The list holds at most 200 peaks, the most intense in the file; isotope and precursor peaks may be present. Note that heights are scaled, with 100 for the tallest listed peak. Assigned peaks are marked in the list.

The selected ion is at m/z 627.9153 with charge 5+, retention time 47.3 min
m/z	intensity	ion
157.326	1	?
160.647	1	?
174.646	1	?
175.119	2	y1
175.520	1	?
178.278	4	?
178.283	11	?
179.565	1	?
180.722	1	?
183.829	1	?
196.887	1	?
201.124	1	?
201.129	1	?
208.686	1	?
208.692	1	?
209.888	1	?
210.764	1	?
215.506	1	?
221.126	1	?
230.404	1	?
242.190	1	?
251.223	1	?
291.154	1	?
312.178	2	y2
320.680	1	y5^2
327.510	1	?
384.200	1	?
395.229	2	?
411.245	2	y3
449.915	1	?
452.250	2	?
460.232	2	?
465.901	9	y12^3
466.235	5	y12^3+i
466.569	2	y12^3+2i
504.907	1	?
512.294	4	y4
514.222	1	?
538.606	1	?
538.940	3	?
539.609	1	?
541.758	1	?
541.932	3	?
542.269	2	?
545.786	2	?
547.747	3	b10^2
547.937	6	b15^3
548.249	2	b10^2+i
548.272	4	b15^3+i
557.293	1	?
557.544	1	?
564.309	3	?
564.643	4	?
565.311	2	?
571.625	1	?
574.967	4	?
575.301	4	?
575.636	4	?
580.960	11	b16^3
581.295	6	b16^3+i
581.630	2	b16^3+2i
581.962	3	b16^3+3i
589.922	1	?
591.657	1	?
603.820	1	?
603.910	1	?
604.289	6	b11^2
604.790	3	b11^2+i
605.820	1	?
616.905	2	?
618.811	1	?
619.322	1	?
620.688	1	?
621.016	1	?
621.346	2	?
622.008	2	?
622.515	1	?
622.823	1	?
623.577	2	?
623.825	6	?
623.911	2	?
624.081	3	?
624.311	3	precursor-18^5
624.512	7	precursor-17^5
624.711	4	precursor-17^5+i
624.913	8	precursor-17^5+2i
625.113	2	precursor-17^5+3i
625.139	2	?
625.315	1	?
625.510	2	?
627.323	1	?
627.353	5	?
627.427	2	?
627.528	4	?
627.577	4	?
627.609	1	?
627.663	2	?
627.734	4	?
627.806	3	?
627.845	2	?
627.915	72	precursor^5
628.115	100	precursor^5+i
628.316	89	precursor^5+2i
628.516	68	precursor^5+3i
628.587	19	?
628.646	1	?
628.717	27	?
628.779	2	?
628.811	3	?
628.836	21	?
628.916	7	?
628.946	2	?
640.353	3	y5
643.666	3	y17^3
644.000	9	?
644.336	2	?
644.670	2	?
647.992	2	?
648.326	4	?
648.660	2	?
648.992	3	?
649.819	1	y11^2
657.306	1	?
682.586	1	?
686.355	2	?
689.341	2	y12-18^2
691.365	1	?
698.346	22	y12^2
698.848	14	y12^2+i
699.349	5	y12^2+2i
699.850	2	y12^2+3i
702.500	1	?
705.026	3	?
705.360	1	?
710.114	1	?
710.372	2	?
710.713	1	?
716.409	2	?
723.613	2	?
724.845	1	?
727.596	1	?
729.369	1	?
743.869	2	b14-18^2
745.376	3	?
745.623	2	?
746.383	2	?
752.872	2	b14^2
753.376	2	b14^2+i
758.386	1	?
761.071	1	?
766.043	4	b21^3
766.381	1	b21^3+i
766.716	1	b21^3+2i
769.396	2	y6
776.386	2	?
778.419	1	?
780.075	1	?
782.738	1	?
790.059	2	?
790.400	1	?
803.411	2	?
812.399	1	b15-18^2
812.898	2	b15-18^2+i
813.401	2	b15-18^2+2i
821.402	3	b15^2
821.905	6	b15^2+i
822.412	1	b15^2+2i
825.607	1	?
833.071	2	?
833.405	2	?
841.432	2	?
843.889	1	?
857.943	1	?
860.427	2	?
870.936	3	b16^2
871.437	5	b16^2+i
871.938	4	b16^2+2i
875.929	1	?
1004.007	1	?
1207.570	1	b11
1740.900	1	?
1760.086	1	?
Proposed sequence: GTAMHTVMQHIPLSHVPSIEEAEQTVHR, probability 90%
Mods: none; Bond coverage: 13 of 27; From protein: ATP-dependent helicase/nuclease subunit A (addA, P23478); Species: Bacillus subtilis; Neutral mass: 3134.540 Da

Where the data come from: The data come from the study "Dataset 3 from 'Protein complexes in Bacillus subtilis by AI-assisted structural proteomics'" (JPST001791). The sample derives from Bacillus subtilis subsp. subtilis str. 168. In-cell crosslinking mass spectrometry with the cleavable crosslinker DSSO was used to map protein-protein interactions in Bacillus subtilis. For this dataset the soluble proteome of crosslinked cells was separated by protein size exclusion chromatography into pools, each digested, with crosslinked peptides enriched and fractionated by cation exchange and peptide size exclusion chromatography before LC-MS; results were used to validate AlphaFold-Multimer models. Cells crosslinked in suspension with DSSO, lysed; soluble proteome fractionated by protein SEC into pools; tryptic digestion; crosslinked peptides enriched by SCX and separated by peptide SEC; Orbitrap Fusion Lumos or Q Exactive HF LC-MS/MS. Experimental condition: strain: 168; material: cells, soluble proteome; treatment: in-cell crosslinking with DSSO; extract: crosslinked peptides enriched by cation exchange and size exclusion chromatography. Digestion enzyme: trypsin. Measurements were performed with Orbitrap Fusion Lumos as the instrument.